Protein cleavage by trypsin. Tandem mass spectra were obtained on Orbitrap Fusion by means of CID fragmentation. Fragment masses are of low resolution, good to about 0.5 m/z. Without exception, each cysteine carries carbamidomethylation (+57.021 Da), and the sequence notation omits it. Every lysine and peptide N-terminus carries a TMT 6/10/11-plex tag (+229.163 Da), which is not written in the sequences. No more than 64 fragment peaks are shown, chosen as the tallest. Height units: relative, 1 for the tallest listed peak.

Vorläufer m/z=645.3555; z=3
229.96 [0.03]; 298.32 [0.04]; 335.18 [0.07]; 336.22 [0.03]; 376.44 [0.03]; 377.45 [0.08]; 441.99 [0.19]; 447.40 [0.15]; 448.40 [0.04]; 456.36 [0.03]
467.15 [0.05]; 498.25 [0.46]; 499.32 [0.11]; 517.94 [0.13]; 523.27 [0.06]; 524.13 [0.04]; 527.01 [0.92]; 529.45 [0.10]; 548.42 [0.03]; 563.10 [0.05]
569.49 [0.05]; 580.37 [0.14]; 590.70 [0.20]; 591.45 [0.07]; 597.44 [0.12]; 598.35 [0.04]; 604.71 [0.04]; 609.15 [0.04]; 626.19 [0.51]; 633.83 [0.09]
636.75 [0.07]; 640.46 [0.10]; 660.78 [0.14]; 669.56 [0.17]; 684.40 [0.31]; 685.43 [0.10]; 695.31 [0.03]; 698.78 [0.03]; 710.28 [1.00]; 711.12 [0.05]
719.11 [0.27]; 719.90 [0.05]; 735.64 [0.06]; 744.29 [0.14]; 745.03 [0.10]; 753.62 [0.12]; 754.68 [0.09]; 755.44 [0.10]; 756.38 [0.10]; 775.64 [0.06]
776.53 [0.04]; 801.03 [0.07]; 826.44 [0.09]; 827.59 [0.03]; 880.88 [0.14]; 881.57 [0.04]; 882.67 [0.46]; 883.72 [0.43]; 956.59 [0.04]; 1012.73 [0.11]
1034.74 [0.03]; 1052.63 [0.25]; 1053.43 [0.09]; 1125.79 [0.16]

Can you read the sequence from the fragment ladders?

Neutral mass 1933.045 Da (precursor m/z 645.3555, 3+).

Starting from water plus a proton (19.018), the y series reads from the C-terminus:
y2 335.18: +316.16 = perhaps C(+57.02) + R (order unknown)
y3 498.25: +163.07 = Y
y4 597.44: +99.19 = V
y5 684.40: +86.96 = S
y6 755.44: +71.04 = A
y7 826.44: +71.00 = A
y9 1052.63: +226.19 = perhaps E + P, or L/I + L/I (order unknown)
From the end of the y ladder to the whole peptide (MH+): 881.42 = a gap, not read here

b series (read from the N-terminus; start 1.007, a proton):
b2 456.36: +455.35 = perhaps E + P, or L/I + L/I, after taking off the terminal +229.16 (order unknown)
b3 569.49: +113.13 = L/I
b4 640.46: +70.97 = A
b5 753.62: +113.16 = L/I
b6 882.67: +129.05 = E

From these steps alone: <gap 455.35>LALE<gap 226.19>AASVY<gap 316.16>. Read L as L or I.

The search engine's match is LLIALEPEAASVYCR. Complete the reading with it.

455.35: [+229.1629]-LL, 455.331 by calculation
226.19: PE, 226.095 by calculation
316.16: C[+57.0215]R, 316.132 by calculation
Peptide mass: 1933.055 Da (calculated).

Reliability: 99%
Assigned peaks:
- 710.28: b12-H2O²⁺
- 527.01: y9²⁺
- 626.19: b10²⁺
- 882.67: b6
- 498.25: y3
- 684.40: y5
- 719.11: b12²⁺
- 1052.63: y9
- 590.70: b9²⁺
- 441.99: b6²⁺
- 669.56: b11²⁺
- 880.88: b14²⁺
- 580.37: y4-NH3
- 517.94: y9-H2O²⁺
- 597.44: y4
- 753.62: b5
- 499.32: y3 iso1
- 685.43: y5 iso1
- 755.44: y6
- 640.46: b4
- 826.44: y7
- 377.45: b5²⁺
- 335.18: y2
- 591.45: y10²⁺
- 735.64: b5-H2O
- 569.49: b3
- 598.35: y4 iso1
- 456.36: b2
- 827.59: y7 iso1